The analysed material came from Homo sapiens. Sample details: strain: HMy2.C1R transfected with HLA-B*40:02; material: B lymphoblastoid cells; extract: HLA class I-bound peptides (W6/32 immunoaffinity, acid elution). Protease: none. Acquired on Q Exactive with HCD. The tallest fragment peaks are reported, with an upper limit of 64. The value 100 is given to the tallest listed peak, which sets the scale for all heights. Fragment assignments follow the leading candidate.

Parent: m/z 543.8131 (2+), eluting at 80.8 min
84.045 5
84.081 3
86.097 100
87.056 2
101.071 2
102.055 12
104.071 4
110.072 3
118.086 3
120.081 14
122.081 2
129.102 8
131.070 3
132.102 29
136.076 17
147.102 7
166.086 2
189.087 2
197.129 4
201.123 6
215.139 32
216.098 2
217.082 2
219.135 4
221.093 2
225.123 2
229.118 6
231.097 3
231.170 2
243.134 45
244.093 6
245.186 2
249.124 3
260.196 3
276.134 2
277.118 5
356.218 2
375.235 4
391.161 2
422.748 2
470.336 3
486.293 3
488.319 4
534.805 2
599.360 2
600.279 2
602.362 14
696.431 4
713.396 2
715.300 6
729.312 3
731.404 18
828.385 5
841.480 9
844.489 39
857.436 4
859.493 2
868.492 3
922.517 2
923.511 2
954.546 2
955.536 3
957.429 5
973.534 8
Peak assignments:
y1 132.102
y2 219.135
y3 375.235
y4 488.319
y5 602.362
y6 731.404
y7 844.489
y7^2 422.748
y8 973.534
b2 243.134
b3 356.218
b7 868.492
y2-H2O 201.123
y6-H2O 713.396
b2-H2O 225.123
a2 215.139
precursor-H2O^2 534.805
int(EN-CO) 216.098
int(EN) 244.093
immonium E-H2O 84.045
immonium L/I 86.097
immonium N 87.056
immonium E 102.055
Suggested sequence: LELENLRSL
Posterior probability: 99%
Close rivals: n/a
Mods: none; Elemental formula: C47H83N13O16; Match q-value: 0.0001; Species: Homo sapiens; Stretches of unproven order: none